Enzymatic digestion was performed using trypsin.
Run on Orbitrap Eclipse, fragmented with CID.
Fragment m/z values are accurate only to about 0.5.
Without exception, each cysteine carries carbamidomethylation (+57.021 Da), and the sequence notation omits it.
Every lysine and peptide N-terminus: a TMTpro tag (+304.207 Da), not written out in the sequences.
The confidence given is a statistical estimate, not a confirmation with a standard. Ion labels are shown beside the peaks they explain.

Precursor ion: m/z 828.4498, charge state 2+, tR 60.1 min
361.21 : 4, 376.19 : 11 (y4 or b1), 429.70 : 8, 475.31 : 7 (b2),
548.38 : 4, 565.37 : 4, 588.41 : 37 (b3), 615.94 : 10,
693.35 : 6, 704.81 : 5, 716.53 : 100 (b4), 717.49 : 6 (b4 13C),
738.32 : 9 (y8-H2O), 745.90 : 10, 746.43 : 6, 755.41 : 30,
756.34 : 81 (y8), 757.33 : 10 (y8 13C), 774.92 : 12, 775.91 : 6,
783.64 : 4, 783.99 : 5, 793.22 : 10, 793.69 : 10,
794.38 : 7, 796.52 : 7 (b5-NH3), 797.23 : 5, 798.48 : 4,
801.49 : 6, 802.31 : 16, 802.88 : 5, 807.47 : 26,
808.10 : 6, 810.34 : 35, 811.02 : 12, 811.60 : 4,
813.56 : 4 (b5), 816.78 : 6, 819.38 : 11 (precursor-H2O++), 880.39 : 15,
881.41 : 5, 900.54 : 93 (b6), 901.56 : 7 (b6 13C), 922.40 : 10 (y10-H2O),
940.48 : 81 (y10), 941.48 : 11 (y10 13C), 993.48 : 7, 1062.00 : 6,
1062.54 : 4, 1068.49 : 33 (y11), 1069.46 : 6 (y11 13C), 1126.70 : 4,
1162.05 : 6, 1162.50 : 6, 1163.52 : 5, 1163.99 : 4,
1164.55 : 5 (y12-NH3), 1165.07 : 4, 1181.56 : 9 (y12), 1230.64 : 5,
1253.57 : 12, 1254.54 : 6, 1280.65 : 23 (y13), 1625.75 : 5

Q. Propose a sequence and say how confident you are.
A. AVLQPSPPGEQTGA, 99%

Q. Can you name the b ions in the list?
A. b2, b3, b4, b5 and b6.

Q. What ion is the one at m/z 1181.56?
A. What appears at m/z 1181.56 is y12, namely the last 12 residues (LQPSPPGEQTGA), charge 1+.

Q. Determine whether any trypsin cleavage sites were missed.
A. Missed sites: 0.